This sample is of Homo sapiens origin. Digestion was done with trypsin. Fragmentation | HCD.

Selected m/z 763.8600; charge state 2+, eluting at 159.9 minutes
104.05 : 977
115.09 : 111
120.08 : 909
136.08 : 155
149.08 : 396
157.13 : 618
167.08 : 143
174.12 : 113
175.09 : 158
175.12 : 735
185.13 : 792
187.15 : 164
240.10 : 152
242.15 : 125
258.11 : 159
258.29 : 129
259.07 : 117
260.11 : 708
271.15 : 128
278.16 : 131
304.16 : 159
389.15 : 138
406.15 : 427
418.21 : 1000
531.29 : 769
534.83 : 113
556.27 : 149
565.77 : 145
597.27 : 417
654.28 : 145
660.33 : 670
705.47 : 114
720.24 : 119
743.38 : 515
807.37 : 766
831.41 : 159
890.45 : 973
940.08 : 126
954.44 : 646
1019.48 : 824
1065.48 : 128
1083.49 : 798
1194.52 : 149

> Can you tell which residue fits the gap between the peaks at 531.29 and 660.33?
Spacing 129.04 -> glutamate (E), residue mass 129.04.

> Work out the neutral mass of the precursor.
Computed: 1525.705 Da. Method: (m/z − 1.00728) × 2.

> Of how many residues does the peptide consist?
Number of residues: 12.

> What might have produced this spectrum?
LAMQEFM[Oxidation]EINER - 99%

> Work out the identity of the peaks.
y1 175.12; y2 304.16; y3 418.21; y4 531.29; y5 660.33; y6 807.37; y7 954.44; y8 1083.49; b2 185.13; y6-CH4SO 743.38; y7-CH4SO 890.45; y8-H2O 1065.48; y9-NH3 1194.52; y9-H2O(2+) 597.27; a2 157.13; int QE 258.11; int MQ 260.11; int MQE 389.15; Imm-M 104.05; Imm-F 120.08

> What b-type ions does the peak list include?
b2.

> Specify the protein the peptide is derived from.
Serine/threonine-protein kinase MRCK alpha (CDC42BPA, Q5VT25), residues 574 to 585.